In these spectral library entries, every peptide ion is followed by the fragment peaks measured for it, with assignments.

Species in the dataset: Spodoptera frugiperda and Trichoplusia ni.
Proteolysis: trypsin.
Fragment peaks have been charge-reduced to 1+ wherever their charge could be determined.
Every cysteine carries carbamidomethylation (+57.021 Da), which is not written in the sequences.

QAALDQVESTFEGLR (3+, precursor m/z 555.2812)
'938.464': 58 (y8)
'920.441': 17 (y8-18)
'902.436': 8
'864.443': 6
'809.415': 100 (y7)
'773.398': 6
'726.372': 7 (b7)
'722.381': 24 (y6)
'627.314': 36 (b6)
'621.335': 48 (y5)
'609.295': 42 (b6-18)
'581.311': 5
'516.281': 5
'499.258': 5 (b5)
'488.743': 5
'481.236': 15 (b5-18)
'474.268': 33 (y4)
'389.646': 4
'384.224': 7 (b4)
'367.195': 8 (b4-17)
'345.225': 26 (y3)
'322.304': 4
'286.855': 4
'271.140': 6 (b3)
'250.168': 5
'244.092': 7 (int DQ)
'229.119': 5 (int LD)
'206.678': 5
'200.104': 7 (b2)
'187.139': 4
'178.237': 15
'175.118': 9 (y1)
'172.868': 4
'143.236': 4
'120.081': 20 (immonium F)
Reliability: near certain

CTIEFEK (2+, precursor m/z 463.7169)
'915.532': 8
'864.383': 6
'839.386': 16
'837.484': 3
'766.397': 30 (y6)
'748.388': 2 (y6-18)
'742.334': 100
'665.352': 58 (y5)
'645.279': 12
'552.266': 44 (y4)
'541.338': 3
'534.251': 19 (y4-18)
'504.214': 5 (b4)
'486.197': 2 (b4-18)
'485.251': 4
'454.712': 5 (precursor-18(2+))
'436.257': 5
'430.154': 2
'430.088': 47
'429.088': 2
'423.225': 35 (y3)
'409.208': 10
'406.163': 2 (int EFE)
'390.203': 5 (int IEF)
'375.173': 4 (b3)
'360.027': 79
'359.028': 19
'357.160': 7 (b3-18)
'355.198': 6
'344.182': 4 (int TIE)
'342.017': 24
'341.019': 7
'337.190': 2
'277.118': 8
'276.156': 15 (y2)
'262.086': 14 (b2)
'258.145': 17 (y2-18)
'249.123': 6
'244.165': 9
'244.075': 11 (b2-18)
'243.134': 11
'240.134': 8
'234.091': 26 (a2)
'223.064': 2
'217.064': 6
'216.079': 4
'215.139': 7
'189.069': 16
'187.144': 6
'185.093': 8
'175.119': 8
'172.042': 2
'171.076': 13
'169.133': 5
'167.055': 2
'161.037': 3
'157.097': 27
'149.045': 7
'147.113': 23 (y1)
'143.081': 5
'133.043': 26 (a1)
'130.086': 12 (y1-17)
'129.103': 21 (y1-18)
'120.081': 7 (immonium F)
Reliability: near certain